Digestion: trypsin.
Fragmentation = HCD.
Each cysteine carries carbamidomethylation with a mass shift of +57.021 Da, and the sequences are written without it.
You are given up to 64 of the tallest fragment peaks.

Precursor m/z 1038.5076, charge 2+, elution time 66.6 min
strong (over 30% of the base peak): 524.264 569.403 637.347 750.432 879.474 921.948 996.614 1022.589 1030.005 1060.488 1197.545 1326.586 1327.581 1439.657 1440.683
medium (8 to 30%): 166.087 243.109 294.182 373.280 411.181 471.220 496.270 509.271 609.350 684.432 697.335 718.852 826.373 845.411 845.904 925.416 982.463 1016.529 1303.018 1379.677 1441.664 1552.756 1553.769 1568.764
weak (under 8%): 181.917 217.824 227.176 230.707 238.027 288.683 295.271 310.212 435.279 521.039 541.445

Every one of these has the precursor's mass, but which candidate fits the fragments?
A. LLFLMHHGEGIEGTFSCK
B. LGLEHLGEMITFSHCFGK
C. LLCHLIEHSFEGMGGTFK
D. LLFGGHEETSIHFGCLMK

LLCHLIEHSFEGMGGTFK, labeled C.

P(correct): 0.99
Explained peaks:
| m/z | ion |
|---|---|
| 227.176 | b(2) |
| 294.182 | y(2) |
| 411.181 | internal LCH |
| 496.270 | a(4) |
| 509.271 | y(5) |
| 524.264 | b(4) |
| 609.350 | a(5) |
| 637.347 | b(5) |
| 697.335 | y(7) |
| 718.852 | b(12)(2+) |
| 750.432 | b(6) |
| 826.373 | y(8) |
| 845.411 | y(15)(2+) |
| 879.474 | b(7) |
| 925.416 | y(16)(2+) |
| 1016.529 | b(8) |
| 1030.005 | prec-NH3(2+) |
| 1060.488 | y(10) |
| 1197.545 | y(11) |
| 1326.586 | y(12) |
| 1327.581 | y(12)+i |
| 1379.677 | b(11) |
| 1439.657 | y(13) |
| 1552.756 | y(14) |
| 1553.769 | y(14)+i |